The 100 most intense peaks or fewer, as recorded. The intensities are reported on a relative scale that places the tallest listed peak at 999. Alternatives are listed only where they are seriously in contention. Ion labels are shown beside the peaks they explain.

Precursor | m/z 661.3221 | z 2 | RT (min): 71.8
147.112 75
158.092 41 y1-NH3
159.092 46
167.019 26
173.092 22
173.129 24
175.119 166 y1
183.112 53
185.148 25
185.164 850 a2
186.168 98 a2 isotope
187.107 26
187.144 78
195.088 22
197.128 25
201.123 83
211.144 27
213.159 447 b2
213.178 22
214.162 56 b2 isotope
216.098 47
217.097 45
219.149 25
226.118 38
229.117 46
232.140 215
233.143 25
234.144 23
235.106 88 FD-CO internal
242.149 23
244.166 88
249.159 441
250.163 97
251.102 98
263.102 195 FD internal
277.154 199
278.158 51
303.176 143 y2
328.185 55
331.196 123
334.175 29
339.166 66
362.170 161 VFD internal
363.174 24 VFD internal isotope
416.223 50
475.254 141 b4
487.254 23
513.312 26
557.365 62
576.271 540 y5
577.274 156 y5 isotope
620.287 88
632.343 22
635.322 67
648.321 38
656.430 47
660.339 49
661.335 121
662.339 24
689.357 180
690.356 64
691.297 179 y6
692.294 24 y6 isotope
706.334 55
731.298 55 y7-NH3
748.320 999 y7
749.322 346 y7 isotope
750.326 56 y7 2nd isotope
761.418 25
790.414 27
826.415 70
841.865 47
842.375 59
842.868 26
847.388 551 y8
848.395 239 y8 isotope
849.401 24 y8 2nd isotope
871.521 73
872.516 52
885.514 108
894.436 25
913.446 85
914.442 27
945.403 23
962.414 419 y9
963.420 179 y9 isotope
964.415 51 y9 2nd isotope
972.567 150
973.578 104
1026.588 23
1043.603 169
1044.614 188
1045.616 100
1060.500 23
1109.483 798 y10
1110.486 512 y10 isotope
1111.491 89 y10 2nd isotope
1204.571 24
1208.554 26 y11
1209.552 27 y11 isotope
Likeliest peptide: LVFDVGDGSEQR, probability 0.99
Molecular formula: C56H88N16O21 | Monoisotopic mass: 1320.6310 Da | Error: -1.0 ppm | Cleavages seen: 9 of 11 | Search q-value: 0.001 | Measured neutral mass: 1320.630 Da | Peptide ends: one end was not made by the enzyme | Order not fixed by the main ion series: G8-E10

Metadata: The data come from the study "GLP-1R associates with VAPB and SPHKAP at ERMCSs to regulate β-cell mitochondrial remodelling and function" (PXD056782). The sample analysed here came from Rattus norvegicus. Experimental condition: material: beta cell line (insulinoma cells); extract: anti-FLAG co-immunoprecipitate, on-bead tryptic digest. Proteins were subjected to digestion with trypsin. Instrument = Q Exactive; fragmentation = HCD.